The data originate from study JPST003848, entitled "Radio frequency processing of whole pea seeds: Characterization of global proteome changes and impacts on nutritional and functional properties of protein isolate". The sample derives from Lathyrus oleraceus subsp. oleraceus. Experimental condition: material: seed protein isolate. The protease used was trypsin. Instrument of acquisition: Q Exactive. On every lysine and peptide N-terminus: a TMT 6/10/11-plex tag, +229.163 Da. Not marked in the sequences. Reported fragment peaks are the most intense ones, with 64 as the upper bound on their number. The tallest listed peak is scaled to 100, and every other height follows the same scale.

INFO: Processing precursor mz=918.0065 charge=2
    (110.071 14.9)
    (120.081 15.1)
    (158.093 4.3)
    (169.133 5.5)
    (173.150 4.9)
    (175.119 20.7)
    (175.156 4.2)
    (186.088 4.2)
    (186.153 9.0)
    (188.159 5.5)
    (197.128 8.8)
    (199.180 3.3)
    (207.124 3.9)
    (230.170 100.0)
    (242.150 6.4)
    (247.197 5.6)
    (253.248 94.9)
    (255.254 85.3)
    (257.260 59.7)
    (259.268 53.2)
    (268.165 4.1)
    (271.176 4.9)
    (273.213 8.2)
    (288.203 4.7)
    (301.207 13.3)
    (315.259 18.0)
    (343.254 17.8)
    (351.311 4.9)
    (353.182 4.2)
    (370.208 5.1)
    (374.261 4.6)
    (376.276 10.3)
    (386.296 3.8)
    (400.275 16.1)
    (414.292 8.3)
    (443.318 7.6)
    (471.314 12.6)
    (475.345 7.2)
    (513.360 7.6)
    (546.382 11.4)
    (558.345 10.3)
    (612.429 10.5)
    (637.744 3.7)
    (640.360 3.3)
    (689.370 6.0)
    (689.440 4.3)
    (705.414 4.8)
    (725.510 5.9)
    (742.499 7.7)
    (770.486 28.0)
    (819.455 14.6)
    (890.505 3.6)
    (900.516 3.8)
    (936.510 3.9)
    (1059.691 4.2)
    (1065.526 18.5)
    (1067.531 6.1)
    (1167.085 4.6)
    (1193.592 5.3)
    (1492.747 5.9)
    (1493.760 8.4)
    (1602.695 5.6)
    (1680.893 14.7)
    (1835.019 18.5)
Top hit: LGASFNMDQIQLIR
Reliability: very high
Calculated monoisotopic mass: 1833.9974 Da | Error: +0.6 ppm | Cleavages seen: 10 of 13 | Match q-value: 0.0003 | Taxon: Pisum sativum | Precursor neutral mass: 1833.998 Da | Residues whose order the peaks leave open: M7-D8, I10-L12
Annotation:
120.081 → immonium F
158.093 → y_1-NH3
175.119 → y_1
230.170 → cleaved tag
271.176 → y_2-NH3
288.203 → y_2
315.259 → a_1
343.254 → b_1
370.208 → QIQ internal
400.275 → b_2
443.318 → a_3
471.314 → b_3
558.345 → b_4
705.414 → b_5
770.486 → y_6
819.455 → b_6
1065.526 → b_8
1193.592 → b_9
1492.747 → y_13
1493.760 → y_13+i